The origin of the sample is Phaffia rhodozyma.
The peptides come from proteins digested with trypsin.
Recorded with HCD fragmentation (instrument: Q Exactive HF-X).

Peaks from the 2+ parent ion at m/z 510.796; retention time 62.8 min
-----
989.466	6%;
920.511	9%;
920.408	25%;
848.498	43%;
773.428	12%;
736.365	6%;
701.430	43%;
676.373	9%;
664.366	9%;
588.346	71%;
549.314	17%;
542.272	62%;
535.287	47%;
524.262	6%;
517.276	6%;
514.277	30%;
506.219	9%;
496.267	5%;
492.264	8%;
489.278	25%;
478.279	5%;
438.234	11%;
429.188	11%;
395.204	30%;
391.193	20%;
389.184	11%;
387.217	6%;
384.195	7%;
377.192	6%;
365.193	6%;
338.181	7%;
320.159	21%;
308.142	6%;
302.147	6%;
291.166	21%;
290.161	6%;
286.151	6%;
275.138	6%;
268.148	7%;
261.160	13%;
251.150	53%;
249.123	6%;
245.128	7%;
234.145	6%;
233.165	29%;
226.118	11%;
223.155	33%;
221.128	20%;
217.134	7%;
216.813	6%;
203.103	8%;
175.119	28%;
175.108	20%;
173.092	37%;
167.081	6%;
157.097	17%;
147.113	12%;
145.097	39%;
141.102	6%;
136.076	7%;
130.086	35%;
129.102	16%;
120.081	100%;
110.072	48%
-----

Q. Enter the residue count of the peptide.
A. Residues: 9.

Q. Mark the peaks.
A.
* 120.081 = imm(F)
* 145.097 = a2
* 173.092 = b2
* 175.119 = y1
* 302.147 = b3-H2O
* 320.159 = b3
* 489.278 = y4
* 588.346 = y5
* 701.430 = y6
* 848.498 = y7

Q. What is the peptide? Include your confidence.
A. TAFIVNVTR 99%

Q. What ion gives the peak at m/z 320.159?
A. The ion b3 gives the peak at m/z 320.159; it corresponds to the first 3 residues (TAF), charge 1+.

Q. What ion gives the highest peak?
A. That peak, m/z 120.081, is imm(F): the immonium ion of phenylalanine.